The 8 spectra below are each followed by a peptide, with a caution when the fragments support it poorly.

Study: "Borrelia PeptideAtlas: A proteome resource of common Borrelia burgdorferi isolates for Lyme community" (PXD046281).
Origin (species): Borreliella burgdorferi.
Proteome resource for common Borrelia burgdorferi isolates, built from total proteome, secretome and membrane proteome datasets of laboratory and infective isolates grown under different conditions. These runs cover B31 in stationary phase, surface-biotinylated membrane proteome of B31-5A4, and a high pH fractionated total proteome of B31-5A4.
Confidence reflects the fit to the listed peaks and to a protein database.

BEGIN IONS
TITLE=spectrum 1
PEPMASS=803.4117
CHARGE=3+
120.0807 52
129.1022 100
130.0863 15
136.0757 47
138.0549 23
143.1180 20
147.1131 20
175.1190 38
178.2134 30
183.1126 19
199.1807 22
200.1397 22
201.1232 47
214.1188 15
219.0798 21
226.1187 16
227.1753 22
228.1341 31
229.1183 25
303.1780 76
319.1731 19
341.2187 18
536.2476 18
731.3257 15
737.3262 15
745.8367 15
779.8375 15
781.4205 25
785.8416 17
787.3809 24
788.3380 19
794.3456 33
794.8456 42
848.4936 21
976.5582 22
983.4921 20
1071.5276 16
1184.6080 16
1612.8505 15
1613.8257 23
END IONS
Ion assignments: no ion series assigned
Assignment: unassigned

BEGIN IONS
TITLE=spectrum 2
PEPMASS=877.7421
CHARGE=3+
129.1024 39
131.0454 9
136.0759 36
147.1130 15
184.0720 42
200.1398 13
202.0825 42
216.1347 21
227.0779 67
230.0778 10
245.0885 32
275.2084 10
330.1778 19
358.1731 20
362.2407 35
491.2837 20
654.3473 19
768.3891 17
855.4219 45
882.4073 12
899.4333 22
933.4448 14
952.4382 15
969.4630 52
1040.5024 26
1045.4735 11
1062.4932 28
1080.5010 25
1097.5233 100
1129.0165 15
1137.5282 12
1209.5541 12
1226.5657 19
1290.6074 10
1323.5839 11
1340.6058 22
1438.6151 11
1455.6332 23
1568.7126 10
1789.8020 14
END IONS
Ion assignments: no ion series assigned
Assignment: no confident match

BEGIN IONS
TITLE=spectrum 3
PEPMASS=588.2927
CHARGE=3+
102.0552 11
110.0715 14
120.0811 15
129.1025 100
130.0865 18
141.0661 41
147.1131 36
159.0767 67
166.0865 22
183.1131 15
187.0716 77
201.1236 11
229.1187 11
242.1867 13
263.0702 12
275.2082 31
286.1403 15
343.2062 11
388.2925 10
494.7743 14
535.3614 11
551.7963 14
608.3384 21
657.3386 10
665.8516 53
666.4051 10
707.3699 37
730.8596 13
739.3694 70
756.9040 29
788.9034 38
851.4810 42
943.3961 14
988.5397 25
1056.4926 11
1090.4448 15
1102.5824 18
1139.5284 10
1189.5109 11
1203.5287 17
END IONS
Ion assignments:
147.11 → y1 +K
275.21 → y2 +K
388.29 → y3 +L
535.36 → y4 +F
666.41 → y5 +M
851.48 → y7 +GQ
988.54 → y8 +H
494.77 → y8^2
1102.58 → y9 +N
551.80 → y9^2
608.34 → y10^2 +L
665.85 → y11^2 +D
739.37 → y12^2 +M(ox)
788.90 → y13^2 +V
187.07 → b2 +GE
286.14 → b3 +V
129.10 → y1-H2O
130.09 → y1-NH3
657.34 → y11-NH3^2
707.37 → y12-CH4SO^2
730.86 → y12-NH3^2
756.90 → y13-CH4SO^2
159.08 → a2
201.12 → internal EV-CO
229.12 → internal EV
242.19 → internal LK
263.07 → internal M(ox)D
102.06 → Imm-E
110.07 → Imm-H
120.08 → Imm-F
Assignment: GEVM(ox)DLNHGQMFLKK (confident, 99%)
Modified residues: oxidation on M4
Calculated monoisotopic mass: 1761.8542 Da

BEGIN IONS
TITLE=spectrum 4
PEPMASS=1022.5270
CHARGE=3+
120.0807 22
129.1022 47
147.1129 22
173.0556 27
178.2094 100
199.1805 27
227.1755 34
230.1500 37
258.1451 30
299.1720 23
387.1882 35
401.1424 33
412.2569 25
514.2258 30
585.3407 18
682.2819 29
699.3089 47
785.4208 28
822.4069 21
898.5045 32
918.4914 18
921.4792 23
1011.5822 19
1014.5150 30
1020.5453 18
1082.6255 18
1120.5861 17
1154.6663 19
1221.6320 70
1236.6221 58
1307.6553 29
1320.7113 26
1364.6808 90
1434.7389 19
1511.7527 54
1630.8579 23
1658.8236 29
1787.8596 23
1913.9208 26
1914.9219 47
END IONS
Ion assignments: no ion series assigned
Assignment: unidentified

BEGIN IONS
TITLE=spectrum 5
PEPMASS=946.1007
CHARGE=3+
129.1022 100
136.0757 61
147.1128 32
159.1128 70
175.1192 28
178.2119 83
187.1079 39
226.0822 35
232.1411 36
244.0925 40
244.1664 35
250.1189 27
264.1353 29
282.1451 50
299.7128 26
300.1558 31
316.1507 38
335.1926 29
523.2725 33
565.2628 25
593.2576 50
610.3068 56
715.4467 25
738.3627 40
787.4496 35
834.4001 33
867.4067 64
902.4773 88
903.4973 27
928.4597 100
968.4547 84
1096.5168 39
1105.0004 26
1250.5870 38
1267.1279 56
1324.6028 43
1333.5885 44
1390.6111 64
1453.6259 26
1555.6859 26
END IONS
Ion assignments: no ion series assigned
Assignment: no peptide assigned

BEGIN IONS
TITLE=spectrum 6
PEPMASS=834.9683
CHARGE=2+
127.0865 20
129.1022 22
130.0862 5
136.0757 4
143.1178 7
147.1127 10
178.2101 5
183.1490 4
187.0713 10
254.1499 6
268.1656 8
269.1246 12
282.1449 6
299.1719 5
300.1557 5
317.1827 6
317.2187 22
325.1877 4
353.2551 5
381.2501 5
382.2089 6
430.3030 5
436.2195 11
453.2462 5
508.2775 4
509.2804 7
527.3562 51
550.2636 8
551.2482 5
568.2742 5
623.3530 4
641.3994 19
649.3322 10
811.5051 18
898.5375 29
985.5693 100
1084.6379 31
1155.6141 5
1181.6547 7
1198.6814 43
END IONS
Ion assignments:
147.11 → y1 +K
317.22 → y3 +GI
430.30 → y4 +I
527.36 → y5 +P
641.40 → y6 +N
811.51 → y8 +GI
898.54 → y9 +S
985.57 → y10 +S
1084.64 → y11 +V
1198.68 → y12 +N
129.10 → y1-H2O
130.09 → y1-NH3
1181.65 → y12-NH3
268.17 → internal PIG
325.19 → internal INP
381.25 → internal PIGI
382.21 → internal GINP
Assignment: (ac)-EGLKNVSSGINPIGIK with an M+1 precursor (likely, 65%); or EGLK(ac)NVSSGINPIGIK with an M+1 precursor (unlikely, 30%)
Same sequence; the site is what is uncertain.

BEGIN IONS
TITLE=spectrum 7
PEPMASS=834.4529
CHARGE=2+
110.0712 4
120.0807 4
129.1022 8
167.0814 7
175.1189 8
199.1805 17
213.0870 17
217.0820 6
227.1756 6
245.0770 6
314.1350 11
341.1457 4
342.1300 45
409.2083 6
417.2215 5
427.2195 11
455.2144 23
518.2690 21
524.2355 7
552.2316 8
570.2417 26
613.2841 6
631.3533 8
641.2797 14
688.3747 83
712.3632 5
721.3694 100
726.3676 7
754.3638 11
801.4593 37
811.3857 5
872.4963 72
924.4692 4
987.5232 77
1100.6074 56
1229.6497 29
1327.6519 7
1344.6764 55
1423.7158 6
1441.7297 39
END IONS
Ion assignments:
175.12 → y1 +R
417.22 → y3 +NQ
518.27 → y4 +T
631.35 → y5 +I
688.37 → y6 +G
801.46 → y7 +I
872.50 → y8 +A
987.52 → y9 +D
1100.61 → y10 +I
1229.65 → y11 +E
1344.68 → y12 +N(deam)
1441.73 → y13 +P
721.37 → y13^2
227.18 → b2 +IL
1327.65 → y12-NH3
1423.72 → y13-H2O
712.36 → y13-H2O^2
199.18 → a2
213.09 → internal PN(deam)
217.08 → internal N(deam)E-CO
245.08 → internal N(deam)E
342.13 → internal PN(deam)E
455.21 → internal LPN(deam)E
570.24 → internal PN(deam)EID
641.28 → internal PN(deam)EIDA
Assignment: ILPN(deam)EIDAIGITNQR (confident, 99%)
Modified residues: deamidation on N4
Calculated monoisotopic mass: 1666.8890 Da

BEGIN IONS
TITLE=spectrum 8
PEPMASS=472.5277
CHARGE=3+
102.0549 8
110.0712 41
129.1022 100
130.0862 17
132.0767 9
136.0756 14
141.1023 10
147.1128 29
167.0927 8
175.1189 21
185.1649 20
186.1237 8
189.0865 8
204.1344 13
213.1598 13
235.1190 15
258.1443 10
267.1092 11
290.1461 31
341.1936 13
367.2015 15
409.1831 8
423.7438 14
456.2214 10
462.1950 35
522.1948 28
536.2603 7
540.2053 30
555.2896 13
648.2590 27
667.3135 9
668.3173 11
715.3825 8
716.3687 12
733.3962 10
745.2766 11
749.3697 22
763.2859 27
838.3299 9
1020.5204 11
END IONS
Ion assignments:
175.12 → y1 +R
290.15 → y2 +D
462.20 → y4 +GD
648.26 → y6 +GE
763.29 → y7 +N(deam)
267.11 → b2 +HE
540.21 → b5 +N(deam)GT
745.28 → y7-H2O
522.19 → b5-H2O
102.05 → Imm-E
110.07 → Imm-H
Assignment: HEN(deam)GTIN(deam)GEGDDR (confident, 99%)
Modified residues: deamidation on N3 and deamidation on N7
Calculated monoisotopic mass: 1414.5597 Da